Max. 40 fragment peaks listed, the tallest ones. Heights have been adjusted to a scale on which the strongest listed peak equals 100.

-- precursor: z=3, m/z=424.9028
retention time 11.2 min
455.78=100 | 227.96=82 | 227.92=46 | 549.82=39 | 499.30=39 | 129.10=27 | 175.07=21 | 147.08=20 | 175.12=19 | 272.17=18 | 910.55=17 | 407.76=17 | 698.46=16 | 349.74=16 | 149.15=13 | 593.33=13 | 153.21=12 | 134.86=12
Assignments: 175.12: y1 +R, 272.17: y2 +P, 349.74: y6^2, 910.55: y8 +PD, 455.78: y8^2, 499.30: y9^2 +S, 549.82: y10^2 +T, 593.33: y11^2 +S, 175.07: b2 +SS, 147.08: a2
Hits:
- SSTSPDGKKLPR | almost certain
PTMs: none
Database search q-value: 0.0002
Protein: Elongation factor 2 (Eef2, G5BZB8)
Protein positions: 276-287
Taxon: Heterocephalus glaber
Measured neutral mass: 1271.687 Da
Order taken from the database: P5-D6, G7-L10

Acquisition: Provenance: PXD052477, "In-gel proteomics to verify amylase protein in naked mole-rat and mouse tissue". The study covers Mus musculus and Heterocephalus glaber. Experimental condition: extract: in-gel tryptic digest. Cleavage enzyme: trypsin. Instrument = Orbitrap Exploris 480; fragmentation = HCD.